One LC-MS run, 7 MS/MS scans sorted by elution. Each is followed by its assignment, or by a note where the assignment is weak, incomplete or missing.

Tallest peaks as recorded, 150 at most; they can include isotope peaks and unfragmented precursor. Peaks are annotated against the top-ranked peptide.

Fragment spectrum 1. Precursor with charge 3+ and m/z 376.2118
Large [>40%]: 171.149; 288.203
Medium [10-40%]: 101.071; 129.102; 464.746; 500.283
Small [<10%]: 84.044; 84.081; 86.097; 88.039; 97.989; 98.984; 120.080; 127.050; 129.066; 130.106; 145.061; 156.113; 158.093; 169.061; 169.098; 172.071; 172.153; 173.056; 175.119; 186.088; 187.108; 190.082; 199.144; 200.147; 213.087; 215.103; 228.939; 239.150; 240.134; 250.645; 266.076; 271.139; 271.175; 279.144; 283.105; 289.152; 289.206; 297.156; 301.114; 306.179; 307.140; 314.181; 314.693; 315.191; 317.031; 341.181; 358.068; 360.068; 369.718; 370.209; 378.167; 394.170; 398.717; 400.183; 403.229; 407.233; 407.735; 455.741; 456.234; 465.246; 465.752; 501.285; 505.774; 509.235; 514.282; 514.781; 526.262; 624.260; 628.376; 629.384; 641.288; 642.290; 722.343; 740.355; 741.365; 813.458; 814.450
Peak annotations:
175.119	y1
288.203	y2
403.229	y3
500.283	y4
250.645	y4²⁺
628.376	y5
314.693	y5²⁺
813.458	y7
407.233	y7²⁺
464.746	y8²⁺
514.282	y9²⁺
199.144	b2
158.093	y1-NH3
271.175	y2-NH3
306.179	y5-NH3²⁺
369.718	y6-H2O²⁺
398.717	y7-NH3²⁺
455.741	y8-H2O²⁺
456.234	y8-NH3²⁺
171.149	a2
370.209	precursor-H2O³⁺
145.061	int. N(deam)G-CO
173.056	int. N(deam)G
186.088	int. GQ
187.108	int. VN(deam)-CO
213.087	int. PD
215.103	int. VN(deam)
301.114	int. N(deam)GQ
314.181	int. GQK
341.181	int. KPD
400.183	int. VN(deam)GQ
84.044	imm(Q-NH3)
84.081	imm(K-NH3)
86.097	imm(L/I)
88.039	imm(D)
101.071	imm(Q)
172.153	a2 iso1
200.147	b2 iso1
289.206	y2 iso1
407.735	y7²⁺ iso1
465.246	y8²⁺ iso1
465.752	y8²⁺ iso2
501.285	y4 iso1
514.781	y9²⁺ iso1
629.384	y5 iso1
Leading candidate: VVN(deam)GQKPDIR, 0.99
Neutral mass: 1125.614 Da

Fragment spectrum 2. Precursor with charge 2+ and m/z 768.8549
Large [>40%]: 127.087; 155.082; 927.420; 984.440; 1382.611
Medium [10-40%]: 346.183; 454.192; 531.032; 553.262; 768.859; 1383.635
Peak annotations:
346.183	y3
927.420	y10
984.440	y11
1382.611	y15
155.082	b2
454.192	b5
553.262	b6
127.087	a2
Leading candidate: GPP(ox)GEVGPAGPSGDNGR, 0.40
Neutral mass: 1535.695 Da

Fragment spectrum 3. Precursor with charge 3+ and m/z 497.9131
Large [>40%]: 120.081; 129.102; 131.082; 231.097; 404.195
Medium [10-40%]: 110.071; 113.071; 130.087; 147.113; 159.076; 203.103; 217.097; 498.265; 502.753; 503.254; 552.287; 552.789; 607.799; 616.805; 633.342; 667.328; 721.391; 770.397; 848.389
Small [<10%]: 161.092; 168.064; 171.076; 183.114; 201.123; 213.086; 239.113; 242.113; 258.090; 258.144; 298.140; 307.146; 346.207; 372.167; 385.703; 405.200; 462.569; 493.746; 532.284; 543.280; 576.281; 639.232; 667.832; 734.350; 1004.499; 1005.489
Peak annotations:
147.113	y1
307.146	y2
404.195	y3
633.342	y5
770.397	y6
385.703	y6²⁺
1004.499	y8
502.753	y8²⁺
552.287	y9²⁺
616.805	y10²⁺
667.328	y11²⁺
159.076	b2
129.102	y1-H2O
130.087	y1-NH3
493.746	y8-H2O²⁺
543.280	y9-H2O²⁺
607.799	y10-H2O²⁺
242.113	b3-H2O
131.082	a2
203.103	int. TE-CO
213.086	int. TE-H2O
231.097	int. TE
239.113	int. HT
258.090	int. PC(cam)
372.167	int. SFH
110.071	imm(H)
120.081	imm(F)
405.200	y3 iso1
503.254	y8²⁺ iso1
552.789	y9²⁺ iso1
667.832	y11²⁺ iso1
Leading candidate: ASTEVSFHTKPC(cam)K, 0.99
Neutral mass: 1490.717 Da

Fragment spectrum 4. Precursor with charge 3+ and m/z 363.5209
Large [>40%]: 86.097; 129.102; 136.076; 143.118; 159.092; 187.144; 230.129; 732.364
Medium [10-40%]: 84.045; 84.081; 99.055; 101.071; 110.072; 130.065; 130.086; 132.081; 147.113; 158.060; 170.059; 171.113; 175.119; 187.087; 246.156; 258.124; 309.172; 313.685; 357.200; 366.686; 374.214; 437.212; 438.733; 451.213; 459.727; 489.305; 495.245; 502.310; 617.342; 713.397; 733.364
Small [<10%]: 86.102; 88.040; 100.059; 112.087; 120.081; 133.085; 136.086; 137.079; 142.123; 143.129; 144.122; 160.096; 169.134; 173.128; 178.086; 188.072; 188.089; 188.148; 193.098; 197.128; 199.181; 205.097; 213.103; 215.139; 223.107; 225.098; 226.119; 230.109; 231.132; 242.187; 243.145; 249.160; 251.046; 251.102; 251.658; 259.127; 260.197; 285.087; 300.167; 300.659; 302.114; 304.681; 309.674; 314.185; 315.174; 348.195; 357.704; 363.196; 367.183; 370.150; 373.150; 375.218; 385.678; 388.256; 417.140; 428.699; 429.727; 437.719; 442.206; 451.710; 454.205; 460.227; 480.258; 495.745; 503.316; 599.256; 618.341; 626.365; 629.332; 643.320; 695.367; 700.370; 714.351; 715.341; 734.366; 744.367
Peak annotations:
175.119	y1
246.156	y2
374.214	y3
502.310	y4
251.658	y4²⁺
617.342	y5
309.172	y5²⁺
732.364	y6
366.686	y6²⁺
459.727	y7²⁺
495.245	y8²⁺
171.113	b2
715.341	b6
243.145	y4-NH3²⁺
300.167	y5-H2O²⁺
300.659	y5-NH3²⁺
714.351	y6-H2O
451.213	y7-NH3²⁺
454.205	b4-H2O
143.118	a2
373.150	int. AWN(deam)
417.140	int. WN(deam)D
84.045	imm(Q-NH3)
84.081	imm(K-NH3)
88.040	imm(D)
101.071	imm(Q)
112.087	imm(R-NH3)
159.092	imm(W)
144.122	a2 iso1
160.096	imm(W) iso1
309.674	y5²⁺ iso1
375.218	y3 iso1
451.710	y7-NH3²⁺ iso1
460.227	y7²⁺ iso1
495.745	y8²⁺ iso1
503.316	y4 iso1
618.341	y5 iso1
733.364	y6 iso1
734.366	y6 iso2
Leading candidate: VAWN(deam)DKQAR, 0.99
Neutral mass: 1087.541 Da

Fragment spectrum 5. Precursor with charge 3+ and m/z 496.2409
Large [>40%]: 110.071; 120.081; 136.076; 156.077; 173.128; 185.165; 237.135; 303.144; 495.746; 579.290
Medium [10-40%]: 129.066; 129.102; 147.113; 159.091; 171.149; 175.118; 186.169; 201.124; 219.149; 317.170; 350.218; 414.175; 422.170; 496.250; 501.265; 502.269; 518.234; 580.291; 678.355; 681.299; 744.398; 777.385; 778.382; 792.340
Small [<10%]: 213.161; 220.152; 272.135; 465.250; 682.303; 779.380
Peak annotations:
156.077	y1
303.144	y2
518.234	y4
681.299	y5
237.135	b2
350.218	b3
465.250	b4
579.290	b5
678.355	b6
414.175	y3-NH3
792.340	y6-NH3
110.071	imm(H)
120.081	imm(F)
136.076	imm(Y)
580.291	b5 iso1
682.303	y5 iso1
Leading candidate: VHIN(deam)NVQYSQFH, 0.50 / VHINN(deam)VQYSQFH, 0.45
Neutral mass: 1485.701 Da

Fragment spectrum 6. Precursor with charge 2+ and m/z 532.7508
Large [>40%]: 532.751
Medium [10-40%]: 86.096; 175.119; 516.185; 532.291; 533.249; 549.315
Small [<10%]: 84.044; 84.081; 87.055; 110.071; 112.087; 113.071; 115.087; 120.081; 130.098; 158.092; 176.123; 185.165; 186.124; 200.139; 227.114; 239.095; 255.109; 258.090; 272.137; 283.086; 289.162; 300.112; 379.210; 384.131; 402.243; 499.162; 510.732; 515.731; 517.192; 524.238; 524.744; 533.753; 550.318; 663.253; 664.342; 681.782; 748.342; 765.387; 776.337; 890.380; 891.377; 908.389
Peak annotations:
175.119	y1
289.162	y2
402.243	y3
549.315	y4
664.342	y5
765.387	y6
300.112	b2
516.185	b4
663.253	b5
776.337	b6
890.380	b7
158.092	y1-NH3
272.137	y2-NH3
283.086	b2-NH3
384.131	b3-NH3
499.162	b4-NH3
748.342	a6
524.238	precursor-NH3²⁺
532.751	precursor²⁺
86.096	imm(L/I)
87.055	imm(N)
112.087	imm(R-NH3)
120.081	imm(F)
176.123	y1 iso1
517.192	b4 iso1
524.744	precursor-NH3²⁺ iso1
533.249	precursor²⁺ iso1
533.753	precursor²⁺ iso2
550.318	y4 iso1
891.377	b7 iso1
Leading candidate: C(pyrocam)RTDFLNR, 0.75
Neutral mass: 1063.487 Da

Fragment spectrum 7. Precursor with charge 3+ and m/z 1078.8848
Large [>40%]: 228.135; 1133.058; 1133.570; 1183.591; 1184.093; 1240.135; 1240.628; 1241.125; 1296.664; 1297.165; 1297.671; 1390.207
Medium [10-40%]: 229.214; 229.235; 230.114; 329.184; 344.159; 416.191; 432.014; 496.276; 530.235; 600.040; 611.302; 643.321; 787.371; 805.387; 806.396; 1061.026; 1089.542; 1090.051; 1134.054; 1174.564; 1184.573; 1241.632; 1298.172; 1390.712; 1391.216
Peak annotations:
496.276	y4
611.302	y5
805.387	y7
1061.026	y19²⁺
1089.542	y20²⁺
1133.058	y21²⁺
1183.591	y22²⁺
1240.135	y23²⁺
1296.664	y24²⁺
228.135	b2
329.184	b3
643.321	b5
787.371	y7-H2O
1174.564	y22-H2O²⁺
230.114	int. TQ
344.159	int. NTQ
416.191	int. TQW
530.235	int. NTQW
806.396	y7 iso1
1090.051	y20²⁺ iso1
1184.093	y22²⁺ iso1
1240.628	y23²⁺ iso1
1241.125	y23²⁺ iso2
1241.632	y23²⁺ iso3
1297.165	y24²⁺ iso1
1297.671	y24²⁺ iso2
1298.172	y24²⁺ iso3
Leading candidate: INTQWLLTSGTTEANAWK(me)STLVGHDTFTK, 0.20 / INTQWLLTSGTTE(me)ANAWKSTLVGHDTFTK, 0.15
Neutral mass: 3233.633 Da

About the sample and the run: Organism of origin: Caenorhabditis elegans. Sample conditions: material: whole animals, neuronal proteins labelled by TurboID; genotype: pkc-1(nj3) loss of function; pan-neuronal TurboID; time: young adult; extract: streptavidin-enriched proteins, total peptides. The digestion used trypsin. Precursors were fragmented using HCD; instrument: Q Exactive HF.